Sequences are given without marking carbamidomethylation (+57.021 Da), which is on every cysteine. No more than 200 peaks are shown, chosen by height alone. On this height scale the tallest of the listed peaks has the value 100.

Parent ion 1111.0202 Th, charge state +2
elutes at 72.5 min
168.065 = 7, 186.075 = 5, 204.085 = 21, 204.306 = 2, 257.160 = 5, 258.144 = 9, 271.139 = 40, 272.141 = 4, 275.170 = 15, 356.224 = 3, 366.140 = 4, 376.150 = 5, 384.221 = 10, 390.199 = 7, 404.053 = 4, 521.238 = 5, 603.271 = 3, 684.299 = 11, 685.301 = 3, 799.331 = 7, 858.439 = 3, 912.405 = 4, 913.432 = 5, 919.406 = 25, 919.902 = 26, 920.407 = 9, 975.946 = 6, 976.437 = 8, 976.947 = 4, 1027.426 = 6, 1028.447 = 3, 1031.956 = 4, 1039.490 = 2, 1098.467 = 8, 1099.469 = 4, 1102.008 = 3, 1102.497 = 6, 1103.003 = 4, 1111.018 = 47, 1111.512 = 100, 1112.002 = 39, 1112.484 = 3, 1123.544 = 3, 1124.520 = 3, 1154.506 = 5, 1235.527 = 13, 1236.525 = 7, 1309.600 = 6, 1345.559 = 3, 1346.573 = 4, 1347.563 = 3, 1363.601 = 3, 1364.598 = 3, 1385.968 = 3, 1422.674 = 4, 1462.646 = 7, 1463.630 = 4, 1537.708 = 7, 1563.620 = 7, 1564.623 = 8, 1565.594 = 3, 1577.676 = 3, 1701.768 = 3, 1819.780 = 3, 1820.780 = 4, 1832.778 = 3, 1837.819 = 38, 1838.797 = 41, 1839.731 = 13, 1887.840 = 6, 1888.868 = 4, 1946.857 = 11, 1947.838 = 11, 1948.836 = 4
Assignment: AAQLPYDVQHADIDYMDQK - 0.99
Modified residues: none | Elemental formula: C97H145N25O33S | Precursor error: +4.6 ppm | Explained intensity: 48% | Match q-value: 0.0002 | Protein: Sucrase-isomaltase, intestinal (Mgam, A0A571BF69) | Position in protein: 376-394 | Measured neutral mass: 2220.026 Da | Residues the ladder does not order: A1-Q3, P5-Y6, Q18-K19
Annotated peaks: y2 at 275.170 | y3 at 390.199 | y4 at 521.238 | y5 at 684.299 | y6 at 799.331 | y7 at 912.405 | y8 at 1027.426 | y9 at 1098.467 | y10 at 1235.527 | y11 at 1363.601 | y12 at 1462.646 | y13 at 1577.676 | y15 at 1837.819 | y15(2+) at 919.406 | y16(2+) at 975.946 | b3 at 271.139 | b4 at 384.221 | b8 at 858.439 | b10 at 1123.544 | b12 at 1309.600 | b13 at 1422.674 | b14 at 1537.708 | b17 at 1946.857 | y2-H2O at 257.160 | y2-NH3 at 258.144 | y11-H2O at 1345.559 | y11-NH3 at 1346.573 | y15-H2O at 1819.780 | y15-NH3 at 1820.780 | a4 at 356.224 | precursor-H2O(2+) at 1102.008 | precursor-NH3(2+) at 1102.497 | internal PYD at 376.150 | internal PYDVQ at 603.271 | b3+i at 272.141 | y5+i at 685.301 | y15(2+)+i at 919.902 | y15(2+)+2i at 920.407 | y9+i at 1099.469 | precursor-NH3(2+)+i at 1103.003 | y10+i at 1236.525 | y11+i at 1364.598

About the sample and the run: Fecal pellets bead-beaten in SDT buffer, FASP with trypsin digestion; 600 ng peptides on 75 cm C18 EASY-Spray column, 140-min gradient, Q Exactive HF data-dependent acquisition; spectral counting. Recorded for this sample: strain: C57BL/6J; material: feces; treatment: 20% casein protein diet. Cleavage enzyme: trypsin. Which instrument and fragmentation? Q Exactive HF and HCD.